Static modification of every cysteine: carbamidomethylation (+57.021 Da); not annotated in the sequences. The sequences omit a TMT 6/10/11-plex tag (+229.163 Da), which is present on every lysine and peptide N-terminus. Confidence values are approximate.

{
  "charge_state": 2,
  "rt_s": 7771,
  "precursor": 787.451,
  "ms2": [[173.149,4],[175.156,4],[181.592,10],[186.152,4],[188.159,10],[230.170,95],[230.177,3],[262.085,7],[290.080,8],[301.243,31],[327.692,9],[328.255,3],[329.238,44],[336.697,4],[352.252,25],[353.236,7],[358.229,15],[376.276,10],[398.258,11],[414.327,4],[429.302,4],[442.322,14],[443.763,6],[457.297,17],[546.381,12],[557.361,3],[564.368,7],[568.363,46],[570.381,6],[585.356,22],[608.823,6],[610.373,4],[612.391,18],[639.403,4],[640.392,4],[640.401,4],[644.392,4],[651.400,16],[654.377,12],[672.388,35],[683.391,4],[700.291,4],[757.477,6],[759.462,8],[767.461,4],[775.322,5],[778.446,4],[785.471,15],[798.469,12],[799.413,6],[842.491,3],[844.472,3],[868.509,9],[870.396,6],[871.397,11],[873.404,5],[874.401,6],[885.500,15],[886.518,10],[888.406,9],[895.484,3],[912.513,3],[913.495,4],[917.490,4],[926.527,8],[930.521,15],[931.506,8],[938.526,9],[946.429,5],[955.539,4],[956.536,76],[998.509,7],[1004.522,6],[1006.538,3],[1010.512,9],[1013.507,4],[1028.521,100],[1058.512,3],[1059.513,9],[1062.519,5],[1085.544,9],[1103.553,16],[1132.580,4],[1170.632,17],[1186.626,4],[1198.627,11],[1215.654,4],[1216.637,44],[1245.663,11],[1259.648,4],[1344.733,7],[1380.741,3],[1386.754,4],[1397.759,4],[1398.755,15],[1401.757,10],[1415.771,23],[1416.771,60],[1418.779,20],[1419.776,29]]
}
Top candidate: VLQSFSDGLK with a sodium ion in place of a proton (+21.982 Da) (unlocalised)
Match confidence: 0.90
Assignments: 230.170 (cleaved tag), 301.243 (a1), 329.238 (b1), 376.276 (y1), 414.327 (a2), 442.322 (b2), 546.381 (y3), 570.381 (b3), 639.403 (b4-H2O), 640.392 (b4-NH3), 683.391 (y4), 778.446 (precursor-H2O²⁺), 917.490 (y6), 1004.522 (y7), 1010.512 (b7-H2O), 1028.521 (b7), 1085.544 (b8), 1132.580 (y8), 1170.632 (a9), 1198.627 (b9), 1245.663 (y9)

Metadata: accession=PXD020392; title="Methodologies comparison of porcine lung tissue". The sample comes from Sus scrofa domesticus. Lung proteins extracted by boiling in SDS/NP-40 lysis buffer, BCA and in-gel quantitation, TMT 11-plex labelling, peptide fractionation, Orbitrap LC-MS with MS2, SPS-MS3 or RTS-MS3 acquisition. The sample: material: lung tissue; tmt mix: control and hydrogen sulfide inhalation lung samples; fraction: fraction 4. The peptides come from proteins digested with trypsin. Fragmentation was carried out by HCD, with Orbitrap Fusion Lumos as the instrument.